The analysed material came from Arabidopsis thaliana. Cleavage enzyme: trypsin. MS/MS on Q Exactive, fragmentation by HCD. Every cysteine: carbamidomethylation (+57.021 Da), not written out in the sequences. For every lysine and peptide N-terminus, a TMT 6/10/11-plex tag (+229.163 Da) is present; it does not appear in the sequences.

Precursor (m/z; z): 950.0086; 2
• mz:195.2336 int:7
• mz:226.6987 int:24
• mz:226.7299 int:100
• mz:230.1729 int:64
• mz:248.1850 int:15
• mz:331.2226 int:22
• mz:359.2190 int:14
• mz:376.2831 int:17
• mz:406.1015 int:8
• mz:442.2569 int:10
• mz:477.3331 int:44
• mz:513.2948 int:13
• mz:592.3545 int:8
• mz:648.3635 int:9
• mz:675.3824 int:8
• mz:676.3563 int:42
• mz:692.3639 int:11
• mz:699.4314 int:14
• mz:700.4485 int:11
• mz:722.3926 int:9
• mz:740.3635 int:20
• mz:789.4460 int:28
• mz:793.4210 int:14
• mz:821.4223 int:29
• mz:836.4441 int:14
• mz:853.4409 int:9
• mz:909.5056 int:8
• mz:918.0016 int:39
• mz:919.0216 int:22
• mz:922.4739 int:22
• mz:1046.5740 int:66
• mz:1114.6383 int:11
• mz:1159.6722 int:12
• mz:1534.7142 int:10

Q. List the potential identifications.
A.
1. EM[Oxidation]AYIPLDEDTK - very high

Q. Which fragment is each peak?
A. tag ion at 230.1729 | a1 at 331.2226 | b1 at 359.2190 | y1 at 376.2831 | b2-CH4SO at 442.2569 | y2 at 477.3331 | b3-CH4SO at 513.2948 | y3 at 592.3545 | b4-CH4SO at 676.3563 | b4 at 740.3635 | b5-CH4SO at 789.4460 | y5 at 836.4441 | b5 at 853.4409 | parent-CH4SO(2+) at 918.0016 | y7 at 1046.5740 | y8 at 1159.6722

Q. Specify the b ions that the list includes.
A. b1, b4 and b5.

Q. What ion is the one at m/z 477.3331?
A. The m/z 477.3331 peak is y2, meaning the last 2 residues (TK), charge 1+.